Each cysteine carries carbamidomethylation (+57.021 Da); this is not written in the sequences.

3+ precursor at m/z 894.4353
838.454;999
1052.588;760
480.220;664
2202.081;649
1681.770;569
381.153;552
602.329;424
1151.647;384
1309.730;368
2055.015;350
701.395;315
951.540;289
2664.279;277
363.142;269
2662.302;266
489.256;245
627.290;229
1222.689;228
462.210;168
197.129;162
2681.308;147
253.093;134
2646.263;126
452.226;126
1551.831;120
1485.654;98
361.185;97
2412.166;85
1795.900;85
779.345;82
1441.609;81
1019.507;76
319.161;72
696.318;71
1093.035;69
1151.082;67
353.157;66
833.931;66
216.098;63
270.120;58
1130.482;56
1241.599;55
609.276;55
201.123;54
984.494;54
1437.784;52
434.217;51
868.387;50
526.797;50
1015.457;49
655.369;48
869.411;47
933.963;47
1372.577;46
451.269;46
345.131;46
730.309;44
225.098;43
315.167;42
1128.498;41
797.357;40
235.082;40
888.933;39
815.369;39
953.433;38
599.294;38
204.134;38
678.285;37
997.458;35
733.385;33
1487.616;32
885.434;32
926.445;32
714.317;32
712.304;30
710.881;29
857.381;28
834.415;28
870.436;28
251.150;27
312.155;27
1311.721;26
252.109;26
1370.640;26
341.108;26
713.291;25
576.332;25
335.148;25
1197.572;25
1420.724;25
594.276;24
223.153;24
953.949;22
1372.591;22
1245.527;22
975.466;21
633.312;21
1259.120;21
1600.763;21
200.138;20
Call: [Formyl]-HSQVFSTAEDNQSAVTIHVIQGER (confidence 0.50); or HS[Formyl]QVFSTAEDNQSAVTIHVIQGER (confidence 0.20); or [Formyl]-HSQVFSTAEDNQSAVTIHVLQGER (confidence 0.20)
Annotation (best match): y3 +GER at 361.19, y5 +IQ at 602.33, y6 +V at 701.40, y7 +H at 838.45, y8 +I at 951.54, y9 +T at 1052.59, y9 2+ at 526.80, y10 +V at 1151.65, y10 2+ at 576.33, y11 +A at 1222.69, y12 +S at 1309.73, y12 2+ at 655.37, y13 +Q at 1437.78, y14 +N at 1551.83, y15 2+ +D at 833.93, y16 +E at 1795.90, y17 2+ +A at 933.96, y18 2+ +T at 984.49, y19 +S at 2055.02, y20 +F at 2202.08, y21 2+ +V at 1151.08, b2 +[Formyl]-HS at 253.09, b3 +Q at 381.15, b4 +V at 480.22, b5 +F at 627.29, b6 +S at 714.32, b7 +T at 815.37, b9 +AE at 1015.46, b10 +D at 1130.48, b12 +NQ at 1372.58, b13 2+ +S at 730.31, y13-NH3 2+ at 710.88, y19-NH3 2+ at 1019.51, y20-NH3 2+ at 1093.04, y22-NH3 at 2412.17, b2-H2O at 235.08, b3-H2O at 363.14, b4-H2O at 462.21, b5-H2O at 609.28, b6-H2O at 696.32, b7-H2O at 797.36, b12-NH3 2+ at 678.29, b13-H2O at 1441.61, b16-NH3 2+ at 857.38, a2 at 225.10, a3 at 353.16, a4 at 452.23, a5 at 599.29, prec at 2681.31, int VT at 201.12, int SQ at 216.10, int IH at 251.15, int SQV at 315.17, int VTIH at 451.27

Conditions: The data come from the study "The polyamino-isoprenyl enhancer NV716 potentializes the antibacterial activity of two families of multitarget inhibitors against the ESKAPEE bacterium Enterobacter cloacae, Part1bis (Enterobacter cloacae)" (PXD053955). Species: Enterobacter cloacae. Experimental condition: strain: ATCC 23355; material: cell lysate; extract: streptavidin enrichment of click-labelled proteins. Enzyme used for proteolysis: trypsin. Spectrometer: Q Exactive Plus. Processing: isotope clusters collapsed and converted to charge 1; other peaks left as measured.